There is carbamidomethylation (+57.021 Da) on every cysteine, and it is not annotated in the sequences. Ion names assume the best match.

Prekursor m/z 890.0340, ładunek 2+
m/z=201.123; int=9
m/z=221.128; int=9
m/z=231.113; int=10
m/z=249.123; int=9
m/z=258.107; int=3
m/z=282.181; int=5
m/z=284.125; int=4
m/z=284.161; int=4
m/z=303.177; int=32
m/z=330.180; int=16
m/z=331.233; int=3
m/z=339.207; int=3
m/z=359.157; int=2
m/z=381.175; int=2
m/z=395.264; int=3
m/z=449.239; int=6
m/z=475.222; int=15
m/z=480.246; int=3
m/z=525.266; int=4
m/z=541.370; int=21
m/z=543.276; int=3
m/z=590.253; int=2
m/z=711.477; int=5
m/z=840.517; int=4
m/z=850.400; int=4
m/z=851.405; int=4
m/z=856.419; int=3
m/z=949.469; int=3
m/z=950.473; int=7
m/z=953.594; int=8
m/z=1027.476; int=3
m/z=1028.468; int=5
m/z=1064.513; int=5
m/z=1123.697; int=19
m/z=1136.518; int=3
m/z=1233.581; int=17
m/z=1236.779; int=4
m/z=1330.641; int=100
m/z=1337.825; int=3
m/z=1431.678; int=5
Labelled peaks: AGE internal at 258.107, PIA internal at 282.181, y3 at 331.233, AGET internal at 359.157, IPIA internal at 395.264, b6-18 at 525.266, y5 at 541.370, b6 at 543.276, y7 at 711.477, y8 at 840.517, y9 at 953.594, y11 at 1123.697, y12 at 1236.779, y13 at 1337.825
Call: IAAGETIGLLEGIPIAIK
Certainty: high
Elemental formula: C82H143N19O24
Calculated monoisotopic mass: 1778.0553 Da
Precursor mass error: -1.1 ppm
Explained intensity: 24%
Bonds covered: 8 of 17
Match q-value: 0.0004
Protein: Glutamyl-tRNA(Gln) amidotransferase subunit A (gatA, B1XJG8)
Observed mass: 1778.053 Da
Order taken from the database: I1-E5, G8-L9, G12-I13, P14-I15, A16-K18

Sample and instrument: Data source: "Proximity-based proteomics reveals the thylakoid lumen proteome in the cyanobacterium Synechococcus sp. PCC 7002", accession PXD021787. Organisms in this study: Synechococcus sp. and Picosynechococcus sp. PCC 7002. Conditions of this sample: strain: PCC 7002; material: cells; medium: A+ medium, 37 °C, continuous light; treatment: biotin-phenol 2.5 mM 30 min then H2O2 10 mM 1 min (APEX2 labelling); extract: streptavidin enrichment of biotinylated proteins, on-bead trypsin digest. Proteolytic enzyme: trypsin. The mass spectrometer was Q Exactive HF-X. Fragment peaks have been charge-reduced to 1+ wherever their charge could be determined.